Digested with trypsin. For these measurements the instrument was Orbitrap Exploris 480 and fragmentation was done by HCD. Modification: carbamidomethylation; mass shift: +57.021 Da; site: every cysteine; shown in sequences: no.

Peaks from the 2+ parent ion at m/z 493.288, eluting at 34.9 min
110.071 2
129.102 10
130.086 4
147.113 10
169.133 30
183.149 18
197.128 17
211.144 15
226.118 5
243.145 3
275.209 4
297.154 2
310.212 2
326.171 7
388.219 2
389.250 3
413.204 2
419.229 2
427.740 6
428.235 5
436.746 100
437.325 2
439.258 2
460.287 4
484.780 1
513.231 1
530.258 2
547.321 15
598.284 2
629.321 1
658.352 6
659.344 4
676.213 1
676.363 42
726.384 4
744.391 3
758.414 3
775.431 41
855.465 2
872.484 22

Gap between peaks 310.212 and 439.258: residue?
Peak-to-peak difference 129.046; matches glutamate (E), residue mass 129.043.

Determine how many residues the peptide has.
A total of 9 residues.

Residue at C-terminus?
Lysine, i.e. K.

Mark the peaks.
y1 +K at 147.113, y2 +K at 275.209, y3 +N at 389.250, y4 +A at 460.287, y5 +S at 547.321, y6 +E at 676.363, y7 +V at 775.431, y7^2+ at 388.219, y8 +P at 872.484, y8^2+ at 436.746, b2 +LP at 211.144, b3 +V at 310.212, b4 +E at 439.258, y1-18 at 129.102, y1-17 at 130.086, y6-18 at 658.352, y8-17 at 855.465, y8-18^2+ at 427.740, y8-17^2+ at 428.235, a2 at 183.149, int PV-28 at 169.133, int PV at 197.128, int NK at 243.145, int PVE at 326.171, int PVES at 413.204, int PVESAN at 598.284

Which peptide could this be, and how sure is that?
LPVESANKK - firm

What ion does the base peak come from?
Peak m/z 436.746 -> y8^2+: the last 8 residues (PVESANKK), charge 2+.

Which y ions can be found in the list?
y1, y2, y3, y4, y5, y6, y7 and y8.

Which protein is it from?
Vitellogenin domain-containing protein (RvY_01091-1, A0A1D1UL60, Ramazzottius varieornatus), residues 2766 to 2774.